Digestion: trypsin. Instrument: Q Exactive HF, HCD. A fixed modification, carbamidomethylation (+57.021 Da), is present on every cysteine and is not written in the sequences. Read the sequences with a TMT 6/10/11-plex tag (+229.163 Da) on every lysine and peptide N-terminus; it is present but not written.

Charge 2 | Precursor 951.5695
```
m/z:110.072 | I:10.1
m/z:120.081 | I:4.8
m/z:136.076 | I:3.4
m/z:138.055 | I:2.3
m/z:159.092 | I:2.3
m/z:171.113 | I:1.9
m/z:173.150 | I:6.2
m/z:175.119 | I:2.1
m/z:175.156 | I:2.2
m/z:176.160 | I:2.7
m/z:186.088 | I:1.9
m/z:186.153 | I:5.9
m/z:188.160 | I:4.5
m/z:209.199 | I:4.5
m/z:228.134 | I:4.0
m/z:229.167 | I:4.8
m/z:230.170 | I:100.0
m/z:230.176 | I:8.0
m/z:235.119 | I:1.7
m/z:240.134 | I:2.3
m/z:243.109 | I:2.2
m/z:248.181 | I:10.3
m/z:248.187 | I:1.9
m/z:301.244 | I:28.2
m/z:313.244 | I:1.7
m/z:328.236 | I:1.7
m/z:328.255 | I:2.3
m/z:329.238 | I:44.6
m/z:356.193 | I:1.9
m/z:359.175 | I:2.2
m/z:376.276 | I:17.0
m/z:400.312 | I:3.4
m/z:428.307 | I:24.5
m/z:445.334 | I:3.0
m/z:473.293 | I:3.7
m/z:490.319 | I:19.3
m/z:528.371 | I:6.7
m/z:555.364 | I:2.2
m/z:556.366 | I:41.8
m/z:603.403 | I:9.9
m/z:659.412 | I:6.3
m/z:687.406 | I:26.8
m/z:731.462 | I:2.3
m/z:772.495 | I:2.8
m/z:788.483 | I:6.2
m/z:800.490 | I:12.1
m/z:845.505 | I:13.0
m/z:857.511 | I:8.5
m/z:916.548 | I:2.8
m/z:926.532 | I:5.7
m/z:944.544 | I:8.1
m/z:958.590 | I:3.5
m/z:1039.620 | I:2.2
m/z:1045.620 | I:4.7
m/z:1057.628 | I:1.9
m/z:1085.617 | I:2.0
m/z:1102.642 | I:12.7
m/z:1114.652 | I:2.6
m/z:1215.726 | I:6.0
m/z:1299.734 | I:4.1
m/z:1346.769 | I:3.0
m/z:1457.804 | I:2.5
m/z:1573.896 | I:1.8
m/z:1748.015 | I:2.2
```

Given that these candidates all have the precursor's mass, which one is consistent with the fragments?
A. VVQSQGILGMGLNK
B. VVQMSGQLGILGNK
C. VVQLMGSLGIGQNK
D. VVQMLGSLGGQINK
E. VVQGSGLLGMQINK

D, which is VVQMLGSLGGQINK. Count the b and y ions that match: 9 for A, 9 for B, 17 for C, 22 for D and 10 for E.

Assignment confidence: very high, 99%
Ions assigned: 376.276 is y1, 490.319 is y2, 603.403 is y3, 731.462 is y4, 788.483 is y5, 845.505 is y6, 958.590 is y7, 1045.620 is y8, 1102.642 is y9, 1215.726 is y10, 1346.769 is y11, 1573.896 is y13, 329.238 is b1, 428.307 is b2, 556.366 is b3, 687.406 is b4, 800.490 is b5, 857.511 is b6, 944.544 is b7, 1057.628 is b8, 1114.652 is b9, 1299.734 is b11, 473.293 is y2-NH3, 1085.617 is y9-NH3, 1457.804 is y12-NH3, 926.532 is b7-H2O, 1039.620 is b8-H2O, 301.244 is a1, 400.312 is a2, 528.371 is a3, 659.412 is a4, 772.495 is a5, 916.548 is a7, 171.113 is int LG, 186.088 is int GQ, 228.134 is int VQ, 243.109 is int GGQ, 356.193 is int QIN, 359.175 is int VQM, 230.170 is tag ion